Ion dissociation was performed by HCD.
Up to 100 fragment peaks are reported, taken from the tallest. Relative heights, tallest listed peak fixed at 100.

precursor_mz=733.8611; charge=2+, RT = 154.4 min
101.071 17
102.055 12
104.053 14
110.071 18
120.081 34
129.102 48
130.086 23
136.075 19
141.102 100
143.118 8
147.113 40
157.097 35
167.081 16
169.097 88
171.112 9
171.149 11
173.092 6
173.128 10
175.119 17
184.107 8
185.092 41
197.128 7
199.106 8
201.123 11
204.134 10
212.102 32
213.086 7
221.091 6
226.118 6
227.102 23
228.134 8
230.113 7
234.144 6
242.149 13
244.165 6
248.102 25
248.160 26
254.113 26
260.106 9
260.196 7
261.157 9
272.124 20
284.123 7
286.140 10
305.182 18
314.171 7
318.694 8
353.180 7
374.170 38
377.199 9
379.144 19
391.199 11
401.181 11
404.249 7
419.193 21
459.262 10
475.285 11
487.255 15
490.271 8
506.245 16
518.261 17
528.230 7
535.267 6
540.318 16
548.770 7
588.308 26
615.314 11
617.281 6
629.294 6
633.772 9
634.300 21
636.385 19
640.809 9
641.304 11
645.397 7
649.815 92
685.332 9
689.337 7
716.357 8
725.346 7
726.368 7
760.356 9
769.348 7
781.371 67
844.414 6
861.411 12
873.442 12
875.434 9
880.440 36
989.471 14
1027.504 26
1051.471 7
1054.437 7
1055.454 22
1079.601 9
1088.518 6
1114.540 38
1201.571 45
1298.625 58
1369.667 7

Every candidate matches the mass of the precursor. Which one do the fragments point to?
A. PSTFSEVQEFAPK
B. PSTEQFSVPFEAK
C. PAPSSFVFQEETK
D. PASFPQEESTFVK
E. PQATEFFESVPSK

C, that is, PAPSSFVFQEETK. Ion matches (b and y): 6 for A, 5 for B, 16 for C, 6 for D and 6 for E.

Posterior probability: 99%
Peak assignments: 101.071 [immonium Q], 102.055 [immonium E], 120.081 [immonium F], 129.102 [y1-18], 130.086 [y1-17], 141.102 [a2], 147.113 [y1], 157.097 [internal PS-28], 167.081 [internal PS-18], 169.097 [b2], 185.092 [internal PS], 248.160 [y2], 254.113 [internal PSS-18], 272.124 [internal PSS], 353.180 [b4], 377.199 [y3], 419.193 [internal PSSF], 506.245 [y4], 518.261 [internal PSSFV], 548.770 [y9-18^2+], 617.281 [y5-17], 634.300 [y5], 640.809 [y11-18^2+], 641.304 [y11-17^2+], 649.815 [y11^2+], 685.332 [y12^2+], 725.346 [precursor-17^2+], 781.371 [y6], 880.440 [y7], 1027.504 [y8], 1114.540 [y9], 1201.571 [y10], 1298.625 [y11], 1369.667 [y12]